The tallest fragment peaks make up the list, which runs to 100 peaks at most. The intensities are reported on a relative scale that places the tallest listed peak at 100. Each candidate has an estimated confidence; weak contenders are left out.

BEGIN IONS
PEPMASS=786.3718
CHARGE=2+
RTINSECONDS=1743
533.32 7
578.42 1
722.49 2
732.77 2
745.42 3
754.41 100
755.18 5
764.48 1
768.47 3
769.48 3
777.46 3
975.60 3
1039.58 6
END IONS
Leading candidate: [TMT6plex]-STDTSC[Carbamidomethyl]QM[Oxidation]AGLR
Confidence in the match: 60%
Measured neutral mass: 1570.729 Da
Assigned peaks: 533.32 b3+, 777.46 parent-H2O++, 1039.58 y9+

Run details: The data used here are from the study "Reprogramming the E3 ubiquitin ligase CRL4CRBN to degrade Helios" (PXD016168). organism=Homo sapiens. Sample conditions: run type: fraction series; strain: Jurkat; material: cells; health: T-cell acute lymphoblastic leukemia cell line; time: 4 hours; tmt channels: vehicle (DMSO) x3, ALV1 1 µM, ALV2 1 µM; fraction: 17. Digestion enzyme: trypsin. Peptides were fragmented with CID and the spectra were recorded on Orbitrap Fusion Lumos. Fragment m/z values are accurate only to about 0.5.